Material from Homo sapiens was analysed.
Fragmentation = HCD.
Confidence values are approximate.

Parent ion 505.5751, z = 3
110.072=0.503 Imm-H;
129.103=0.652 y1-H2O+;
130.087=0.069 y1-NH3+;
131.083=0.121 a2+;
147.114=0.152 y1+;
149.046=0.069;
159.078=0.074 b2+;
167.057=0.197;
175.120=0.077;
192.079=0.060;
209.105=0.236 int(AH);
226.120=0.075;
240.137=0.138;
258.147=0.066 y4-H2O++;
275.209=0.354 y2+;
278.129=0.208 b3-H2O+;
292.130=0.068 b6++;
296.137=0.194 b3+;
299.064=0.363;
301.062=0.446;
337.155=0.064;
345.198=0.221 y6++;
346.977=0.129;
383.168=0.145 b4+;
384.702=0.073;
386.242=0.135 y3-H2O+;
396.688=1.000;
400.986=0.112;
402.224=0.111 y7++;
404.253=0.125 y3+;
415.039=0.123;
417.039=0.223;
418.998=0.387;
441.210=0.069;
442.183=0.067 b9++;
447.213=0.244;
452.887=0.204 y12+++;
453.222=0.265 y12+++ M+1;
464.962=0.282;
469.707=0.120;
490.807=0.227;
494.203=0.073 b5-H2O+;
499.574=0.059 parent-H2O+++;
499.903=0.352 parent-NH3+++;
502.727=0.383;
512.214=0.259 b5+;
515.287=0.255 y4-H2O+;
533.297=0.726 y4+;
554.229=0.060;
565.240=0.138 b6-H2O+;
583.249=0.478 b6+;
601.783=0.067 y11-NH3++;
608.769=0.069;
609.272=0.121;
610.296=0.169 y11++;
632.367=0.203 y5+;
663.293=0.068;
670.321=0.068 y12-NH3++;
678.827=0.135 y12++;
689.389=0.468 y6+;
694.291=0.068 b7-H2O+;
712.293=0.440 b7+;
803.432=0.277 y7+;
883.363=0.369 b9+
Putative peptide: SAHSEAENGVEEKK
ID confidence: near certain, 99%
Other possibilities: none in contention
Modified residues: none
Chemical formula: C61H99N19O26
Calculated mass: 1513.7009 Da
Mass error: +1.7 ppm
Intensity explained: 62%
Bond coverage: 12 of 13
From protein: GRAM domain-containing protein 2B (GRAMD2B, Q96HH9)
Taxon: Homo sapiens
Measured neutral mass: 1513.703 Da